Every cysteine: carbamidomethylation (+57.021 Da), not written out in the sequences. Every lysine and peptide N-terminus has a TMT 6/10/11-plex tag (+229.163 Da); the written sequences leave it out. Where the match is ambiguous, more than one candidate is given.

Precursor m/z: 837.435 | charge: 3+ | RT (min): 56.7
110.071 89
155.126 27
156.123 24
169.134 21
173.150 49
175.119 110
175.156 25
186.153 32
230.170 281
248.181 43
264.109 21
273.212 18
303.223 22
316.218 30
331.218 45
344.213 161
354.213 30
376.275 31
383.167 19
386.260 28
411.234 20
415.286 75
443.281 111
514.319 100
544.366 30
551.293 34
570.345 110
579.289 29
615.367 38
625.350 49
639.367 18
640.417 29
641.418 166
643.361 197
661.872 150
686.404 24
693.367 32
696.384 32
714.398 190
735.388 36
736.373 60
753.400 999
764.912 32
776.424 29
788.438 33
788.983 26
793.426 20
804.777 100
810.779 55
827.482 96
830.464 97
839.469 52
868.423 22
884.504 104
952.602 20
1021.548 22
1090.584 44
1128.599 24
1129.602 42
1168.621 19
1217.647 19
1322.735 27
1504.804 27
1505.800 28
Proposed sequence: NVAEALGHS(+79.97)PKDPGGGGGPVR
P(correct): 99%
Modified residues: phosphorylation on S9 | Elemental formula: C99[13C]8H175N30[15N]2O35P | Theoretical neutral mass: 2509.2844 Da | Explained intensity: 75% | Bonds covered: 11 of 20 | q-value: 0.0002 | Species: Homo sapiens | Precursor neutral mass: 2509.283 Da | Stretches of unproven order: H8-S9, P10-K11, P13-V20
Fragment ions: imm H (110.071), y1+ (175.119), tag ion (230.170), a1+ (316.218), b1+ (344.213), y3-NH3+ (354.213), int PGGGGG (383.167), y4-NH3+ (411.234), a2+ (415.286), b2+ (443.281), b3+ (514.319), int PKD (570.345), a4+ (615.367), b4-H2O+ (625.350), b4+ (643.361), y12++ (661.872), a5+ (686.404), b5-H2O+ (696.384), b5+ (714.398), y9-NH3+ (736.373), y9+ (753.400), y14-H3PO4++ (764.912), y15-H3PO4++ (793.426), parent-H3PO4+++ (804.777), b6+ (827.482), b12-H3PO4++ (830.464), y10+ (868.423), b7+ (884.504), b9-H3PO4+ (1090.584), y12+ (1322.735)

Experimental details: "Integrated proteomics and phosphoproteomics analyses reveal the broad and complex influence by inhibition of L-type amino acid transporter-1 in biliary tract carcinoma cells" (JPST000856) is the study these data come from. The biological source of the sample is Homo sapiens. Sample details: strain: HuCCT1; material: biliary tract cancer cells; extract: IMAC phosphopeptide enrichment. Protease for the digest: trypsin. Acquisition instrument: Q Exactive.